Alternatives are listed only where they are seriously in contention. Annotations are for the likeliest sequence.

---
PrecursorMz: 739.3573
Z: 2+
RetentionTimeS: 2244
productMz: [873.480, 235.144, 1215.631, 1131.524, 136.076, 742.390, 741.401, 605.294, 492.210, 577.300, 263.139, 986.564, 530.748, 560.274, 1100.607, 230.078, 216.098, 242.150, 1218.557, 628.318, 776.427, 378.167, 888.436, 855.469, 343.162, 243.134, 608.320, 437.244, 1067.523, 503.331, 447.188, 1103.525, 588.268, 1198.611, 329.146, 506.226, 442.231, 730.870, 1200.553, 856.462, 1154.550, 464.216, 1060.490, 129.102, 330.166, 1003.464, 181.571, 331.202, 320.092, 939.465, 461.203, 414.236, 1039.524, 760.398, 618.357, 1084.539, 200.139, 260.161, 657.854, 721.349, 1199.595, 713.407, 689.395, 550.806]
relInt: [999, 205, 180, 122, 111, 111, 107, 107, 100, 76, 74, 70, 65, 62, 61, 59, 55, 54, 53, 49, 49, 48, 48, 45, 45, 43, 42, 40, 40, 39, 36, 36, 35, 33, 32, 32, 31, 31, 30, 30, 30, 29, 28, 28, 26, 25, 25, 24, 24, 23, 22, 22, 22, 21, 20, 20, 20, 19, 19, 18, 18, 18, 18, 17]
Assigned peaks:
m/z 260.16: y2 +QL
m/z 628.32: b7
m/z 741.40: b8 +L
m/z 888.44: b9 +M(ox)
m/z 1003.46: b10 +D
m/z 1060.49: b11 +G
m/z 530.75: b11(2+)
m/z 1131.52: b12 +A
m/z 1218.56: b13 +S
m/z 242.15: y2-H2O
m/z 243.13: y2-NH3
m/z 330.17: y3-NH3
m/z 939.47: b10-CH4SO
m/z 1067.52: b12-CH4SO
m/z 1154.55: b13-CH4SO
m/z 1200.55: b13-H2O
m/z 713.41: a8
m/z 1103.53: a12
Likeliest peptide: RGTAGNALM(ox)DGASQL
Estimated confidence: near certain, 99%
Other candidates: -
Modified residues: oxidation on M9 | Precursor mass error: +0.6 ppm | Matched intensity: 20% | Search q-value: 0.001 | From protein: Fibrinogen beta chain (FGB, P02675) | Location: 376-390 | Organism: Homo sapiens | Precursor neutral mass: 1476.700 Da

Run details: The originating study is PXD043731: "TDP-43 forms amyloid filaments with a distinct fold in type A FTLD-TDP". Species: Homo sapiens. The protein sample was treated with chymotrypsin for digestion. Recorded with HCD fragmentation (instrument: Orbitrap Eclipse).